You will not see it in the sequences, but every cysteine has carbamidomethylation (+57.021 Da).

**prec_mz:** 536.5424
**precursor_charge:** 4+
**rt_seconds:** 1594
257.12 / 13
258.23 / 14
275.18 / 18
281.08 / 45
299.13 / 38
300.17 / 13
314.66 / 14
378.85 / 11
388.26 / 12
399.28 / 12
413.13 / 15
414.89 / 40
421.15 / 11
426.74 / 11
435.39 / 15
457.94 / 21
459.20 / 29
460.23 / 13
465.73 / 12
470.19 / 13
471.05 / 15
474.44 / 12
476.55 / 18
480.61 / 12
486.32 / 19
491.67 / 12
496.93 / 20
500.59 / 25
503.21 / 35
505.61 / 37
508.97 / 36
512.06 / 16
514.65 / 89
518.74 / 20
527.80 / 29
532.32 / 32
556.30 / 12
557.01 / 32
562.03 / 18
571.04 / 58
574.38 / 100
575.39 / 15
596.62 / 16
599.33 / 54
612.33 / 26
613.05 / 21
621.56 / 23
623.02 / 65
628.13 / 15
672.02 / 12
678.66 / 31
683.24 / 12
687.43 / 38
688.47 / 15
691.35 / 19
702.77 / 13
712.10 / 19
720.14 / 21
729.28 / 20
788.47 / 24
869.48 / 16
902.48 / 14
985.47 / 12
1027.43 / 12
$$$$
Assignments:
574.38	y5
514.65	b9^2+
571.04	b10^2+
414.89	b11^3+
687.43	y6
532.32	parent-H2O^4+
678.66	b12^2+
459.20	y4
788.47	y7
621.56	b11^2+
729.28	b13^2+
275.18	y2
869.48	b7
688.47	y6 iso1
575.39	y5 iso1
435.39	b7^2+
314.66	b5^2+
902.48	y8
399.28	b3
388.26	y3
1027.43	b9
378.85	b6^2+
Sequences that fit:
1. RKNNDQISALTNTLDALQK | confident
Mods: none
Molecular formula: C89H155N29O32
Calculated mass: 2142.1393 Da
Bond coverage: 13 of 18
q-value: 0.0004
From protein: Myosin-1 (myo-1, P02567)
Position in protein: 1201-1219
Precursor neutral mass: 2142.140 Da

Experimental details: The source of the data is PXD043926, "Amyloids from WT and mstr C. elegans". The sample comes from Caenorhabditis elegans. Experimental condition: strain: N2; genotype: wild type; material: whole worms; time: young adult; extract: amyloid enrichment (water-recovered, NaCl-precipitated insoluble fraction). The enzyme used for digestion was trypsin. The instrument in this experiment was Orbitrap Fusion Lumos; ions were fragmented by HCD. Fragment tolerance: 0.5 m/z.